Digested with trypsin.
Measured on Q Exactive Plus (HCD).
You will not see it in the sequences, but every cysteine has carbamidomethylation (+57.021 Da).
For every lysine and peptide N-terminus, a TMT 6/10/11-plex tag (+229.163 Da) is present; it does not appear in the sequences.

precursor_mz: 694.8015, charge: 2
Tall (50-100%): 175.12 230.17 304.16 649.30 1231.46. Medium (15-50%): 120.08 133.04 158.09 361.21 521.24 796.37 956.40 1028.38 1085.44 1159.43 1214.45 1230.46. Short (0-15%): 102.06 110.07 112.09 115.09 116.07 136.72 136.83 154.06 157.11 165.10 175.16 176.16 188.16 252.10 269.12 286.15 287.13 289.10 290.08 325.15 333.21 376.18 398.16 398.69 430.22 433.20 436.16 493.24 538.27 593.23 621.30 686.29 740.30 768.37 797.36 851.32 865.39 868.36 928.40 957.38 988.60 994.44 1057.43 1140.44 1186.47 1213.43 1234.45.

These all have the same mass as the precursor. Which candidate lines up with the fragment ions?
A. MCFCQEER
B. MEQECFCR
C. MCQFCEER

Option C.

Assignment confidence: 99%
Annotated peaks:
175.12	y1
304.16	y2
433.20	y3
593.23	y4
740.30	y5
868.36	y6
1028.38	y7
361.21	b1
521.24	b2
649.30	b3
796.37	b4
956.40	b5
1085.44	b6
157.11	y1-H2O
158.09	y1-NH3
286.15	y2-H2O
287.13	y2-NH3
851.32	y6-NH3
333.21	a1
493.24	a2
621.30	a3
768.37	a4
928.40	a5
686.29	precursor-NH3²⁺
289.10	int. CQ
290.08	int. CE
436.16	int. CQF
102.06	immonium E
112.09	immonium R-NH3
120.08	immonium F
133.04	immonium C(cam)
230.17	intact tag